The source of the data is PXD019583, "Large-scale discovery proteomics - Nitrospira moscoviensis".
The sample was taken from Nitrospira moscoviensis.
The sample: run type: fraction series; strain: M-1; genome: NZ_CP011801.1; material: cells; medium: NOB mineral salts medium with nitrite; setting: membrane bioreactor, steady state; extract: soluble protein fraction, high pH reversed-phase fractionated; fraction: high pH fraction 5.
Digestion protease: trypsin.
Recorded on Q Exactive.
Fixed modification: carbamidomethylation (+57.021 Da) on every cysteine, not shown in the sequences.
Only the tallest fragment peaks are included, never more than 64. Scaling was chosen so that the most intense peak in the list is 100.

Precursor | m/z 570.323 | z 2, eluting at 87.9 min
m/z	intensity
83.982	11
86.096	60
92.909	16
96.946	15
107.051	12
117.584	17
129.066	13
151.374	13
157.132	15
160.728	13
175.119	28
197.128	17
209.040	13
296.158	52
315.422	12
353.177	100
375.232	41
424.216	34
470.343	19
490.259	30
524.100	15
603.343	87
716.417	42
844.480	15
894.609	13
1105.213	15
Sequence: (-17.03)-QIAGAILDTVR (99%)
Mods: cyclisation to pyroglutamate on the N-terminus | Monoisotopic mass: 1138.6346 Da | Bonds covered: 7 of 10 | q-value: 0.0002 | From protein: Branched-chain-amino-acid aminotransferase (ilvE, A0A0K2GA12)
Marked peaks:
b4 353.177
y5 603.343
imm(L/I) 86.096
b3 296.158
y3 375.232
b5 424.216
y4 490.259
y1 175.119
a2 197.128
y8 844.480
AG internal 129.066